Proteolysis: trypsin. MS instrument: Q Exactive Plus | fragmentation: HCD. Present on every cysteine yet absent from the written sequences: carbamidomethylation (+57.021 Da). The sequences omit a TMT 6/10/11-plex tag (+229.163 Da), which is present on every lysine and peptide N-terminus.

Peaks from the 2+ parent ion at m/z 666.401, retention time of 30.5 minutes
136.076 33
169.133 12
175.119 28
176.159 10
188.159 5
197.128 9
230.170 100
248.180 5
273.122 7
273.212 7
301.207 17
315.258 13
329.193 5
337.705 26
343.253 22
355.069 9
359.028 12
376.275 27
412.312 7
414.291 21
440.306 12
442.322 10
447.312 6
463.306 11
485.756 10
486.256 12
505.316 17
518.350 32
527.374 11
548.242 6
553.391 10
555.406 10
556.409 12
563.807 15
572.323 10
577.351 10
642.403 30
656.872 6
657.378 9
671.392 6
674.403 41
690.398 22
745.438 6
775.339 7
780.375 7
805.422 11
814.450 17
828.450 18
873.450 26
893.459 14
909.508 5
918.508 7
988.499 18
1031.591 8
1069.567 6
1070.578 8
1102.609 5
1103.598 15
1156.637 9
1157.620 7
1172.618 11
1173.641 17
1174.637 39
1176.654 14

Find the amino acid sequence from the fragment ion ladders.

At charge 2+, a precursor m/z of 666.401 gives a neutral mass of 1330.787 Da.

Starting from water plus a proton (19.018), the y series reads from the C-terminus:
y1 376.275: +357.257 = K(+229.16)
y2 447.312: +71.037 = A
y3 518.350: +71.038 = A
y5 690.398: +172.048 = a gap (could be D + G, in either order)
y6 805.422: +115.024 = D
y7 918.508: +113.086 = L/I
y8 1031.591: +113.083 = L/I
Gap from the last y ion to MH+: 300.20 = A with the terminal +229.16

The b-ion series, read from the N-terminus, with a start of 1.007 (one proton):
b1 301.207: +300.200 = A with the terminal +229.16
b2 414.291: +113.084 = L/I
b3 527.374: +113.083 = L/I
b4 642.403: +115.029 = D
b6 814.450: +172.047 = a gap (could be D + G, in either order)
From the last b ion to the whole peptide (MH+ - H2O): 499.33 = a gap (residues unknown)

From these steps alone: ALLD(172.047 Da)AAK. Read L as L or I.

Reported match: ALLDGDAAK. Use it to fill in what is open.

GD accounts for the 172.047 gap (calc. 172.048).
Peptide mass: 1330.786 Da (calculated).

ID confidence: 0.99
Ions assigned: 376.28 y1, 447.31 y2, 518.35 y3, 690.40 y5, 805.42 y6, 918.51 y7, 1031.59 y8, 301.21 b1, 414.29 b2, 527.37 b3, 642.40 b4, 814.45 b6, 273.21 a1, 230.17 cleaved tag